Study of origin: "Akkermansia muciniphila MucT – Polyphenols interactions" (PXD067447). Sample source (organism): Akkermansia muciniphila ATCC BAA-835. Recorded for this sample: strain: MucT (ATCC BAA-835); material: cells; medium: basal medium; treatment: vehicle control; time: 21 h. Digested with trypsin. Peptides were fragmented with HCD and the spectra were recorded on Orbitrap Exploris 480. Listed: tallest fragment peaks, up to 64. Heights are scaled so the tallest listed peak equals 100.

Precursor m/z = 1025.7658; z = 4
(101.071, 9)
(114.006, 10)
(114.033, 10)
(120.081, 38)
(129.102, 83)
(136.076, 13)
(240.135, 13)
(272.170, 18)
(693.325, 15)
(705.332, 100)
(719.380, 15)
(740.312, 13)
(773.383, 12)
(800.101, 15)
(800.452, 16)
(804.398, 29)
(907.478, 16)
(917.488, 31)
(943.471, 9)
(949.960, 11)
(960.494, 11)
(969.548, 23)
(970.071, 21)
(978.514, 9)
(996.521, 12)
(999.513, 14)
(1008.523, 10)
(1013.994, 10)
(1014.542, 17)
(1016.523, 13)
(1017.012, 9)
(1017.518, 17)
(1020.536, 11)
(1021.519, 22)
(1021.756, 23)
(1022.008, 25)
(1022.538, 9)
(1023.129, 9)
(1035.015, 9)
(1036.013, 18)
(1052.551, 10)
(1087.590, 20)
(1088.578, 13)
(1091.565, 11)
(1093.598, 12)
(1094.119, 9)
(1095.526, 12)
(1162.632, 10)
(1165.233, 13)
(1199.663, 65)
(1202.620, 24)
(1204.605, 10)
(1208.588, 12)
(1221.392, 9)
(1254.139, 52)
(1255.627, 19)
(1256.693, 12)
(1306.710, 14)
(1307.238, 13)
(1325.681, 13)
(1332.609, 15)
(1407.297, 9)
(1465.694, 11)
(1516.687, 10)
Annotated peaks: 719.38 is y6 | 1162.63 is y10 | 1325.68 is y11 | 949.96 is y16 2+ | 999.51 is y17 2+ | 1035.02 is y18 2+ | 1091.57 is y19 2+ | 1254.14 is y22 2+ | 1208.59 is b10 | 1465.69 is b12 | 1016.52 is b17 2+ | 1021.52 is precursor-NH3 4+ | 101.07 is imm(Q) | 120.08 is imm(F) | 136.08 is imm(Y)
Top hit: KGLDFEEEFLQEKPDILAVTEDDLYSDIKKELCAR - 0.90
Modified residues: none
Chemical formula: C182H287N43O62S
Bonds covered: 10 of 34
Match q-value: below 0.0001
Protein: Cytidyltransferase-related domain protein (Amuc_1591, B2ULM4)
Apparently also in the isolation window: IDAEEIEEKGAEAMIGSVDGILVPGGFGDR, charge 3, m/z 1025.51; its peaks: 705.33 is y7 | 804.40 is y8 | 917.49 is y9 | 1087.59 is y11 | 1202.62 is y12 | 1516.69 is b14